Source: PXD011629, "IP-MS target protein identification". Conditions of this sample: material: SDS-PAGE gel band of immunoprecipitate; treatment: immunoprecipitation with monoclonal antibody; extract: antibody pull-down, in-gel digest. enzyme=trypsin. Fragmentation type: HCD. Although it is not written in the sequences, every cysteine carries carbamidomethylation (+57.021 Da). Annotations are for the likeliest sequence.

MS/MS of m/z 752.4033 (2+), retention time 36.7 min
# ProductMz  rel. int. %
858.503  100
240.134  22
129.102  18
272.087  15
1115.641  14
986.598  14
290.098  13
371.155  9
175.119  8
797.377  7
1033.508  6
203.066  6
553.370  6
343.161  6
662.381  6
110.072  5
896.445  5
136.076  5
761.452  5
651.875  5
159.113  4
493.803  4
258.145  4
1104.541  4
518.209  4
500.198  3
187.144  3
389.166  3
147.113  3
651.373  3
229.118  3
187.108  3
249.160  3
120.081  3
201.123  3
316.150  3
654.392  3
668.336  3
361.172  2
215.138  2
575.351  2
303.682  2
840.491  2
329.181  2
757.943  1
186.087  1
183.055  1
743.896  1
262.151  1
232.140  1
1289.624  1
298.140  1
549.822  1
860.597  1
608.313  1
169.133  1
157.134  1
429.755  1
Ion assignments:
175.119,y1 +R
262.151,y2 +S
575.351,y5 +SIL
662.381,y6 +S
761.452,y7 +V
858.503,y8 +P
429.755,y8++
986.598,y9 +K
493.803,y9++
1115.641,y10 +E
651.373,y12++ +SV
203.066,b2 +SN(deam)
290.098,b3 +S
389.166,b4 +V
518.209,b5 +E
840.491,y8-H2O
272.087,b3-H2O
371.155,b4-H2O
500.198,b5-H2O
361.172,a4
743.896,parent-NH3++
159.113,SV-CO internal
187.108,SV internal
201.123,SI internal
229.118,VE internal
240.134,EK-H2O internal
258.145,EK internal
298.140,SVE-H2O internal
316.150,SVE internal
Ranking:
1) SN(deam)SVEKPVSSILSR (prob. 98%)
Mods: deamidation on N2; Calculated mass: 1502.7940 Da; Error: -1.3 ppm; Source protein: Ena/VASP-like protein (EVL, Q9UI08); Residues: 329-342; Organism: Homo sapiens